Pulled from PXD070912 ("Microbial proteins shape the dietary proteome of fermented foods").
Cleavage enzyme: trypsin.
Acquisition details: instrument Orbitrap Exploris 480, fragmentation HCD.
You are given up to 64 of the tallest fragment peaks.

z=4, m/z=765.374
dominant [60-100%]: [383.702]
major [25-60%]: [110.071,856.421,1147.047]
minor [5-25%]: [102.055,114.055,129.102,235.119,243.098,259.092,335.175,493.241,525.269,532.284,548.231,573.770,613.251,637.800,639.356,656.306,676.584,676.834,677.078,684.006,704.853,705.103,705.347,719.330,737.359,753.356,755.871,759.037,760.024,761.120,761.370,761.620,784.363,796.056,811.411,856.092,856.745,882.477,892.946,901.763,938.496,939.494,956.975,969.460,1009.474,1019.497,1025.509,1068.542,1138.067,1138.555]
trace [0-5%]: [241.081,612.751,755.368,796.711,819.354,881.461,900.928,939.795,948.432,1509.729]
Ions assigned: 532.284: y4; 335.175: y5^2+ +H; 383.702: y6^2+ +P; 811.411: y13^2+; 892.946: y14^2+ +Y; 956.975: y15^2+ +Q; 1025.509: y16^2+ +H; 684.006: y16^3+; 1138.067: y18^2+ +PQ; 759.037: y18^3+; 901.763: y21^3+ +HYQ; 704.853: y22^4+ +L; 114.055: b1 +(+42.01)-A; 243.098: b2 +E; 493.241: b4 +LH; 656.306: b5 +Y; 784.363: b6 +Q; 1009.474: b8 +PQ; 573.770: b9^2+ +H; 637.800: b10^2+ +Q; 719.330: b11^2+ +Y; 1147.047: b18^2+; 761.120: parent-NH3^4+; 235.119: internal-PH; 102.055: immonium E; 110.071: immonium H; 705.103: y22^4+ isotope; 705.347: y22^4+ 2nd isotope; 761.370: parent-NH3^4+ isotope; 761.620: parent-NH3^4+ 2nd isotope
Putative peptide: (+42.01)-AELHYQPQHQYPLRYPNDPHQQTR
Estimated confidence: 0.99
Modified residues: acetylation on the N-terminus | Formula: C136H196N42O40 | Explained intensity: 66% | Cleavages seen: 13 of 23 | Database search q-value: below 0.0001 | Precursor neutral mass: 3057.467 Da